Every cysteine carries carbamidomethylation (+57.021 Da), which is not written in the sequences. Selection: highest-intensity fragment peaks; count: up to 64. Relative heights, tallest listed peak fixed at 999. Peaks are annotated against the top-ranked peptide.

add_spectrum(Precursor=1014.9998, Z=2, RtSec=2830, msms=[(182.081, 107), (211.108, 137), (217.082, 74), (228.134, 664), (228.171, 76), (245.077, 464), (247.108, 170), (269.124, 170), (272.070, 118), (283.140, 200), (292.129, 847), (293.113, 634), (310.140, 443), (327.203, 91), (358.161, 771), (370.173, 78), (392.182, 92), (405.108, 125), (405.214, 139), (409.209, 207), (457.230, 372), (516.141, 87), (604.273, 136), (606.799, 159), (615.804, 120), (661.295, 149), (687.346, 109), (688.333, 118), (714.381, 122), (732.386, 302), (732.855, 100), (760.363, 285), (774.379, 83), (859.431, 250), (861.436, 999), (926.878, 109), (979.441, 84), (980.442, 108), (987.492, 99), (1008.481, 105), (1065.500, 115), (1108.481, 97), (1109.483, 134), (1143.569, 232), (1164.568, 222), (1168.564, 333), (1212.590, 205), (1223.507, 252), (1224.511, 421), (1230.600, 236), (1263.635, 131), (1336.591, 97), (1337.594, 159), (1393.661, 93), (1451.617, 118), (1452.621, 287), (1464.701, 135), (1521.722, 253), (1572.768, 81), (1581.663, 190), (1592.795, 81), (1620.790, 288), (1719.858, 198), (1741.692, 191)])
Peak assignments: y1 at 182.081, a2 at 217.082, int. VQ at 228.134, int. VK at 228.171, b2 at 245.077, int. PGQ at 283.140, y2-H2O at 292.129, y2-NH3 at 293.113, y2 at 310.140, int. VVQ at 327.203, b3 at 358.161, int. PGQS at 370.173, y3-NH3 at 392.182, int. KFE at 405.214, y3 at 409.209, b4 at 457.230, int. PGQSYA at 604.273, b11-H2O++ at 606.799, b11++ at 615.804, b12-H2O++ at 688.333, b6-H2O at 714.381, b6 at 732.386, b13++ at 732.855, b7 at 861.436, b10 at 1143.569, y11 at 1168.564, b11-H2O at 1212.590, b11 at 1230.600, b12 at 1393.661, b13 at 1464.701, b14 at 1521.722, y14 at 1572.768, a15 at 1592.795, b15 at 1620.790, b16 at 1719.858
Suggested sequence: DELVKFEPGQSYAGVVQY (very high, 99%)
Mods: none | Monoisotopic mass: 2027.9840 Da | Error: +0.5 ppm | Share of listed intensity explained: 67% | Bonds covered: 13 of 17 | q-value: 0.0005

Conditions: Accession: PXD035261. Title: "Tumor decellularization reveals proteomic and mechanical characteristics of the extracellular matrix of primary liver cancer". The sample was prepared from Homo sapiens. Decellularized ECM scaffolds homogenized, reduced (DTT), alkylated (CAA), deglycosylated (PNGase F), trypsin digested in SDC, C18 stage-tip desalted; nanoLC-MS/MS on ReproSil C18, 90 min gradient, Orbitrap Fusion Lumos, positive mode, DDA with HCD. Peptides were generated by digestion with trypsin. Spectra were acquired by HCD fragmentation; the instrument was Orbitrap Fusion Lumos.